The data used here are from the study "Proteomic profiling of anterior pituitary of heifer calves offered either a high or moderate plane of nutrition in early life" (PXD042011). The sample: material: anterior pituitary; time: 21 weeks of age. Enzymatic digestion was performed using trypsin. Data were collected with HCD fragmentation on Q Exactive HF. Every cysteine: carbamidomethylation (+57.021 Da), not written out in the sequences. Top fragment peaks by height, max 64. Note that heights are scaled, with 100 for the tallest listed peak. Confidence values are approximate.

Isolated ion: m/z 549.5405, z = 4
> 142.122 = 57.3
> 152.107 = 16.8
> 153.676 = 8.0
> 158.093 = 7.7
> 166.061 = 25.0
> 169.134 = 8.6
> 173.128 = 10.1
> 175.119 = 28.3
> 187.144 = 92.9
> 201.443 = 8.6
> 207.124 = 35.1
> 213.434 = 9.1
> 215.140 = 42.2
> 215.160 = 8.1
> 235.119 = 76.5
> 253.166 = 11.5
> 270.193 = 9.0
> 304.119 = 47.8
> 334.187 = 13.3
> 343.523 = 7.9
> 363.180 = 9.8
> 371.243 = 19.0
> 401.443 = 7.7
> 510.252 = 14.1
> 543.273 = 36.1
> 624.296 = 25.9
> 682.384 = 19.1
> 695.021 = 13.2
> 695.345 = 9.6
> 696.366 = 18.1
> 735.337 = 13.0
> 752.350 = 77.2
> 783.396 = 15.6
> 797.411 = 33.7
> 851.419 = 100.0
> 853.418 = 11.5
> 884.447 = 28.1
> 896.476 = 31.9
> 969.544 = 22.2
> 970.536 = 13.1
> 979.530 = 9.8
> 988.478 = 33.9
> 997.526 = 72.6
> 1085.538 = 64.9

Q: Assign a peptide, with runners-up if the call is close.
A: ITLRPVDDSLPHVQNFGMR, firm

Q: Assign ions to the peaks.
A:
y7 851.419
a2 187.144
y6 752.350
internal PH 235.119
b9 997.526
y9 1085.538
b2 215.140
y9^2 543.273
internal PH-CO 207.124
y8 988.478
y1 175.119
y5 624.296
internal TLR 371.243
y4 510.252
internal PHV 334.187
y6-NH3 735.337
y3 363.180
b9-H2O 979.530
internal LR 270.193
y1-NH3 158.093

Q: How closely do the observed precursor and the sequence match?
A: Calc. m/z 549.5402, error +0.5 ppm.

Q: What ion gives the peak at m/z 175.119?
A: The peak at m/z 175.119 is assigned to y1, which represents the last residue (R), charge 1+.

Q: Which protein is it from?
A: Fraser extracellular matrix complex subunit 1 (FRAS1, F1N740), residues 2301 to 2319.

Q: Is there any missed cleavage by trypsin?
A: The peptide contains none.